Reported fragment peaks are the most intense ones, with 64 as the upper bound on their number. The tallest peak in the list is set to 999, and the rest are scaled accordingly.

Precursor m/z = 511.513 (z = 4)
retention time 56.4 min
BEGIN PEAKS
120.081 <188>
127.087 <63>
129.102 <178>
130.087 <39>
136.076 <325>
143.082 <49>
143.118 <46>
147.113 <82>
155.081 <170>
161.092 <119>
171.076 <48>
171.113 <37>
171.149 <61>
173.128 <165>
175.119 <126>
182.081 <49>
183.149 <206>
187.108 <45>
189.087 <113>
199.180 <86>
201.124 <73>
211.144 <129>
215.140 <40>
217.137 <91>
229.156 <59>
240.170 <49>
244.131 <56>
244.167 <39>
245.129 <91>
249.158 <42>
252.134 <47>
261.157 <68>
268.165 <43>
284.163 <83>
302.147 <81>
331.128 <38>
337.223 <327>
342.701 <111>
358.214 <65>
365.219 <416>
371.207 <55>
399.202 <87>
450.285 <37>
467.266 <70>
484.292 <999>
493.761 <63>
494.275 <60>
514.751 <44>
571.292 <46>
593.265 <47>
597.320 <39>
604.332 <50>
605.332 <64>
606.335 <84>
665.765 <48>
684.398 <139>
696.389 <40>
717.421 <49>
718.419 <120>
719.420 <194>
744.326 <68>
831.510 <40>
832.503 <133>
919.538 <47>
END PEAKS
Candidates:
1) VVQSDYPLIDNDPHFKR	0.90
PTMs: none | Molecular formula: C92H139N25O28 | Theoretical neutral mass: 2042.0221 Da | Intensity explained: 16% | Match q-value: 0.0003 | Measured neutral mass: 2042.023 Da
Fragment assignments: 120.081 immonium F; 136.076 immonium Y; 171.149 a2; 175.119 y1; 342.701 y5++; 450.285 y3; 514.751 y8++; 571.292 y9++; 684.398 y5

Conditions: Organism: Sporothrix sp. The digestion used trypsin. The measurements used Orbitrap Exploris 480 as the mass spectrometer and HCD for fragmentation.